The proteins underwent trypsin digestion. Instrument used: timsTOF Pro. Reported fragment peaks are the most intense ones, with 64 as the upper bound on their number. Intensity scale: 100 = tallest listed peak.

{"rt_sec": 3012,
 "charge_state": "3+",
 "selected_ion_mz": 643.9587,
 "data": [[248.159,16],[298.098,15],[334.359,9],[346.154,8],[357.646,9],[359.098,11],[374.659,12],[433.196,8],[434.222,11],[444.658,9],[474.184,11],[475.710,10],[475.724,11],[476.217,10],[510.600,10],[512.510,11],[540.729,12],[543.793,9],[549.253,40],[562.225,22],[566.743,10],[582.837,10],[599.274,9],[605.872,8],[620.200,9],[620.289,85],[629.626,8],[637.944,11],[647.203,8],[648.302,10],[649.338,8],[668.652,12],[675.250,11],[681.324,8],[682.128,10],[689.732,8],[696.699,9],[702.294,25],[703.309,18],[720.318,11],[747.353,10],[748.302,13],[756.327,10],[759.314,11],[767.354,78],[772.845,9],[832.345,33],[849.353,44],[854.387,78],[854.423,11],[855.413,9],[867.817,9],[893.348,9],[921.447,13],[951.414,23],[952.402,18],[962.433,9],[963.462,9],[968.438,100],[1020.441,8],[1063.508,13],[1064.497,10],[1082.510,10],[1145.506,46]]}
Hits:
  GKC(cam)DTWTINSFADGETK, probability 99%
Chemical formula: C82H124N22O30S
Theoretical neutral mass: 1928.8574 Da
Precursor error: -1.6 ppm
Explained intensity: 59%
Neutral mass: 1928.854 Da
Order not shown by the fragments: G1-C3, D4-T5, G14-E15, T16-K17
Fragment annotation: 248.16 is y2; 434.22 is y4; 549.25 is y5; 620.29 is y6; 767.35 is y7; 854.39 is y8; 968.44 is y9; 346.15 is b3; 562.23 is b5; 748.30 is b6; 374.66 is b6²⁺; 849.35 is b7; 962.43 is b8; 951.41 is y9-NH3; 475.71 is y9-H2O²⁺; 1063.51 is y10-H2O; 1064.50 is y10-NH3; 832.35 is b7-NH3; 1145.51 is b10-H2O; 637.94 is prec-H2O³⁺